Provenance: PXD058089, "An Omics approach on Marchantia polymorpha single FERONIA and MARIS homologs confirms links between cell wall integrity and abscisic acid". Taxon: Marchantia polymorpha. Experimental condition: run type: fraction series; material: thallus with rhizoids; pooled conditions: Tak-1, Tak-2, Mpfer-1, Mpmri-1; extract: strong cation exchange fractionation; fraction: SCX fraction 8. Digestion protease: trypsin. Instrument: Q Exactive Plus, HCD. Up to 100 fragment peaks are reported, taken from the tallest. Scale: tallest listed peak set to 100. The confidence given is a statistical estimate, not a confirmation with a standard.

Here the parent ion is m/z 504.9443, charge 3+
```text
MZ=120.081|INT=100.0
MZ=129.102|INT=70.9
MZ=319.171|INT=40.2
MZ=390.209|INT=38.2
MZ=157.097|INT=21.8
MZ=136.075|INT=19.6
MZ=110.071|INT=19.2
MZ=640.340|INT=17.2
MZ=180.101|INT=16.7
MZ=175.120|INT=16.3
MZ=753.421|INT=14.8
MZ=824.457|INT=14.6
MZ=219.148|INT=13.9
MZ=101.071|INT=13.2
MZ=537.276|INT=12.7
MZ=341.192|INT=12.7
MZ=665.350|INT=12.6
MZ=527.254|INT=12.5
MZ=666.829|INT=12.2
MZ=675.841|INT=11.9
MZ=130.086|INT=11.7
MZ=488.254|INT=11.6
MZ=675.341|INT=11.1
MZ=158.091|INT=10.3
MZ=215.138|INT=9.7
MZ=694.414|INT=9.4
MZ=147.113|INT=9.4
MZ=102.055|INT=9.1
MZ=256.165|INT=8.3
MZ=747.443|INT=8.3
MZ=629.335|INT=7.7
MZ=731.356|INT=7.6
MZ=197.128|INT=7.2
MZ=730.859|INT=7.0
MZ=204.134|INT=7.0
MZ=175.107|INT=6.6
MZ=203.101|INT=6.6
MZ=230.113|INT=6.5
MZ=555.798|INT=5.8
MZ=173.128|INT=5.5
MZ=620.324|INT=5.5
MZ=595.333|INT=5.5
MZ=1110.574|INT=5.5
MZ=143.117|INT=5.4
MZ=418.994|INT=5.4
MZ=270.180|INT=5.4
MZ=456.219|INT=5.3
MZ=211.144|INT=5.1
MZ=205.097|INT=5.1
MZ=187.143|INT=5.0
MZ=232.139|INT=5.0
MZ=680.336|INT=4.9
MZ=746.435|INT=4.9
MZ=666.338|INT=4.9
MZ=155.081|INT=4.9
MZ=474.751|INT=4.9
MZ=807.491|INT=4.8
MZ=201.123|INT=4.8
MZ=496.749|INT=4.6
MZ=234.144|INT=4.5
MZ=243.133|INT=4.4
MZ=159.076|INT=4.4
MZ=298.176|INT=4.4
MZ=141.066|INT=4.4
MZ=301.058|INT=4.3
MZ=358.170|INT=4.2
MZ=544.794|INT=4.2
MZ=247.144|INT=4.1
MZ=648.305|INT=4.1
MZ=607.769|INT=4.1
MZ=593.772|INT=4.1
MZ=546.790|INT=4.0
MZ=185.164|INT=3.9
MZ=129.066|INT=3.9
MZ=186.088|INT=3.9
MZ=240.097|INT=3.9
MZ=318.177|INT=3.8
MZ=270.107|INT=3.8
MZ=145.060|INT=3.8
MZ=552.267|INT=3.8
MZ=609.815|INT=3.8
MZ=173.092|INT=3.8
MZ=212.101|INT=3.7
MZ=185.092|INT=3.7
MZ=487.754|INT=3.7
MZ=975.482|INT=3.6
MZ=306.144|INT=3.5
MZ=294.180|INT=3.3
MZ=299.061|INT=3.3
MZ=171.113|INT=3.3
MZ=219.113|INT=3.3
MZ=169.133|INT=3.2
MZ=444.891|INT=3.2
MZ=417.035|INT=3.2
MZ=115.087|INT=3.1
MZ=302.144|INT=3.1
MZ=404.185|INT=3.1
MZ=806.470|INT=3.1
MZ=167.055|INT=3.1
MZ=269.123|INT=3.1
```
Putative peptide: GVVFGTQALLADHGK - 99%
Modifications: none | Calculated mass: 1511.8096 Da | Mass error: +1.0 ppm | Share of listed intensity explained: 48% | Bond coverage: 11 of 14 | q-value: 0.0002 | Organism: Marchantia polymorpha | Precursor neutral mass: 1511.811 Da
Interpreted peaks: imm(Q) at 101.071 | imm(H) at 110.071 | imm(F) at 120.081 | a2 at 129.102 | y1-NH3 at 130.086 | internal GT-H2O at 141.066 | y1 at 147.113 | b2 at 157.097 | internal GT at 159.076 | y2 at 204.134 | internal FG at 205.097 | internal TQ-H2O at 212.101 | internal VF-CO at 219.148 | internal TQ at 230.113 | internal VF at 247.144 | b3 at 256.165 | internal FGT at 306.144 | y3 at 341.192 | internal GTQA at 358.170 | y4 at 456.219 | y5 at 527.254 | y11-H2O^2 at 546.790 | y11^2 at 555.798 | y12-H2O^2 at 620.324 | y12^2 at 629.335 | y6 at 640.340 | b14-NH3^2 at 675.341 | b14-NH3^2 13C at 675.841 | y7 at 753.421 | y8 at 824.457